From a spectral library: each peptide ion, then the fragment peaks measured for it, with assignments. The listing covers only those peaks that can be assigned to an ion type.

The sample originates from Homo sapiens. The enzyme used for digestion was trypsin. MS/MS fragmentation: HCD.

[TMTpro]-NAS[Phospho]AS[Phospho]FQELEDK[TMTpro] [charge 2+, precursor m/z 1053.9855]
305.214;19 (tag ion),
391.262;4 (a1),
419.257;29 (b1),
451.319;44 (y1),
462.299;5 (a2),
490.293;21 (b2),
559.315;23 (b3-98),
566.346;21 (y2),
630.352;20 (b4-98),
695.388;19 (y3),
797.348;6 (b5-98),
808.472;20 (y4),
919.504;4 (y5-18),
937.514;15 (y5),
944.415;5 (b6-98),
1004.995;100 (parent-98^2+),
1048.547;4 (y6-17),
1065.573;10 (y6),
1072.475;5 (b7-98),
1201.517;4 (b8-98),
1212.642;8 (y7),
1281.665;11 (y8-98),
1352.697;9 (y9-98),
1558.671;7 (b11-98)
ID confidence: 0.99

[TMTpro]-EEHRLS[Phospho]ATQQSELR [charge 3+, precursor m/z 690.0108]
158.092;3 (y1-17),
175.119;13 (y1),
217.082;1 (int(SE)),
271.176;3 (y2-17),
288.203;16 (y2),
305.213;2 (tag ion),
420.220;4 (b4-17^2+),
428.733;4 (b4^2+),
434.256;3 (b1),
504.277;2 (y4),
519.785;7 (b6-98^2+),
555.304;2 (b7-98^2+),
563.298;8 (b2),
632.335;2 (y5),
657.349;100 (parent-98^3+),
669.857;1 (b9-98^2+),
684.005;4 (parent-18^3+),
704.375;12 (y12-98^2+),
733.885;1 (b10-98^2+),
753.362;1 (y12^2+),
760.392;3 (y6),
768.895;3 (y13-98^2+),
777.400;2 (b11-98^2+),
841.923;8 (b12-98^2+),
861.441;4 (y7),
890.906;1 (b12^2+),
932.477;7 (y8),
1001.499;6 (y9-98),
1114.582;6 (y10-98)
ID confidence: 0.99

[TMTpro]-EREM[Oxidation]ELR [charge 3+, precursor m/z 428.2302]
157.108;3 (y1-18),
158.092;13 (y1-17),
175.119;40 (y1),
271.176;5 (y2-17),
288.203;45 (y2),
295.682;4 (b2^2+),
305.214;7 (tag ion),
399.234;6 (y3-18),
406.262;4 (a1),
406.897;100 (parent-64^3+),
417.245;10 (y3),
434.255;7 (b1),
498.245;7 (b5^2+),
500.282;14 (y4-64),
545.777;3 (b6-18^2+),
546.279;4 (b6-18^2+ M+1),
564.279;5 (y4),
573.331;6 (b2-17),
629.323;11 (y5-64),
702.373;3 (b3-17)
ID confidence: 0.99

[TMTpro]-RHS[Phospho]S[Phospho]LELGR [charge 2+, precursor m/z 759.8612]
157.108;7 (y1-18),
158.092;13 (y1-17),
175.119;52 (y1),
232.140;9 (y2),
305.214;15 (tag ion),
345.224;25 (y3),
461.315;18 (b1),
587.349;7 (y5),
656.370;12 (y6-98),
667.394;12 (b3-98),
710.872;100 (parent-98^2+),
750.854;22 (parent-18^2+)
ID confidence: 0.99